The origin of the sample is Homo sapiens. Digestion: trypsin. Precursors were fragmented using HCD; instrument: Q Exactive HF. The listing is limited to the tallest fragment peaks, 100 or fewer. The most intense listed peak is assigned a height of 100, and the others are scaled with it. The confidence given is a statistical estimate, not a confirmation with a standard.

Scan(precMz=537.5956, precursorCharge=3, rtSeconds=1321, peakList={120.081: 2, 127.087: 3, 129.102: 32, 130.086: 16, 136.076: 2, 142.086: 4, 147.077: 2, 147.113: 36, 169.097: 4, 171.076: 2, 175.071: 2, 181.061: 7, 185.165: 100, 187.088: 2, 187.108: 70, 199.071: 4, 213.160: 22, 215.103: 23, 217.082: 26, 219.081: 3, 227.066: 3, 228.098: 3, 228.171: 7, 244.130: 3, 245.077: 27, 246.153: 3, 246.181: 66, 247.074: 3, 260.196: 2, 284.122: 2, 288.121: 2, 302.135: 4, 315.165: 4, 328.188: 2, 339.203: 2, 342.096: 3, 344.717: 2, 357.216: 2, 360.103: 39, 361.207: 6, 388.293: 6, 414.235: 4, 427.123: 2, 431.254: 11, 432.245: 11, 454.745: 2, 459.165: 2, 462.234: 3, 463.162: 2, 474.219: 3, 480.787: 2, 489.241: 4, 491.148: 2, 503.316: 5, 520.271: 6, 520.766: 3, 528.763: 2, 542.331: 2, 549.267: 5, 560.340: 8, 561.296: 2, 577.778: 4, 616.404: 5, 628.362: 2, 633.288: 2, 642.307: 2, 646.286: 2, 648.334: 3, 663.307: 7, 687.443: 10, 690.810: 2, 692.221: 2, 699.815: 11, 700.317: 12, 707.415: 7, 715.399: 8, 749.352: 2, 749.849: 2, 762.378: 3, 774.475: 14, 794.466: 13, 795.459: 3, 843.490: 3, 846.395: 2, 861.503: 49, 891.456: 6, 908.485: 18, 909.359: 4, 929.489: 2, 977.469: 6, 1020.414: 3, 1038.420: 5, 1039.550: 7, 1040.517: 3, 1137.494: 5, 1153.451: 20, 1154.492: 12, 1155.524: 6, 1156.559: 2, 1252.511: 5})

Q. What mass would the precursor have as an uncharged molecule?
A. First m/z − 1.00728, then × 3: 1609.765 Da.

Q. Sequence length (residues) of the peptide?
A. The peptide is 14 residues long.

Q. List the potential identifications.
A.
#1 LVDEDMNSFKADVK [secure]

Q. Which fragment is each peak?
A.
147.113: y1
246.181: y2
361.207: y3
432.245: y4
560.340: y5
707.415: y6
908.485: y8
454.745: y8^2+
520.271: y9^2+
577.778: y10^2+
642.307: y11^2+
699.815: y12^2+
749.352: y13^2+
213.160: b2
328.188: b3
129.102: y1-H2O
130.086: y1-NH3
228.171: y2-H2O
414.235: y4-H2O
542.331: y5-H2O
891.456: y8-NH3
633.288: y11-H2O^2+
690.810: y12-H2O^2+
185.165: a2
315.165: internal KAD
342.096: internal DED-H2O
360.103: internal DED
462.234: internal FKAD
491.148: internal DEDM
120.081: F immonium
700.317: y12^2+ iso1
749.849: y13^2+ iso1

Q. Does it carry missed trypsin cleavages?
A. 1 (after K10).

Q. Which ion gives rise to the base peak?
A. The ion observed at m/z 185.165 is a2. It represents the first 2 residues (LV), charge 1+, minus CO.

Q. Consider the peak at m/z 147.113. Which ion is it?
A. m/z 147.113 represents y1, namely the last residue (K), charge 1+.